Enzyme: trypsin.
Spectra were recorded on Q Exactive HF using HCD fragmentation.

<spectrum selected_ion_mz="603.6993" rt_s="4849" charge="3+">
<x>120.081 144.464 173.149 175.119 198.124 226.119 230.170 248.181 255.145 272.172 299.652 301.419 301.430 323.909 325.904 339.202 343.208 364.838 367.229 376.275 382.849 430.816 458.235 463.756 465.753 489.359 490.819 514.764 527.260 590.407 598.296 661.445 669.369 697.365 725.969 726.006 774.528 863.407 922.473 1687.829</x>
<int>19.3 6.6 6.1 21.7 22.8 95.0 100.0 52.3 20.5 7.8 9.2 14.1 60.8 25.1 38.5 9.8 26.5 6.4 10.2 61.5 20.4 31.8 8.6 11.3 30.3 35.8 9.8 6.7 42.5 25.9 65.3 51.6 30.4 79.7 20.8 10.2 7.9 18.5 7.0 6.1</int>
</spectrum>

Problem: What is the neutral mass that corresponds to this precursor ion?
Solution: Neutral mass = 3 × (m/z − 1.00728) = 1808.076 Da.

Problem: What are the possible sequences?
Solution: (tmt)-HC(cam)AVPQLIATLK(tmt) [0.99]

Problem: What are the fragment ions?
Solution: 230.170 is whole tag, 299.652 is b3^2, 339.202 is internal PQL, 367.229 is b1, 376.275 is y1, 489.359 is y2, 527.260 is b2, 590.407 is y3, 598.296 is b3, 661.445 is y4, 669.369 is a4, 697.365 is b4, 774.528 is y5, 922.473 is b6

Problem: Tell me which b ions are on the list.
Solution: b1, b2, b3, b4 and b6.

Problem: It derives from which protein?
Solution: Platelet factor 4 (Pf4, Q9Z126), residues 70 to 81.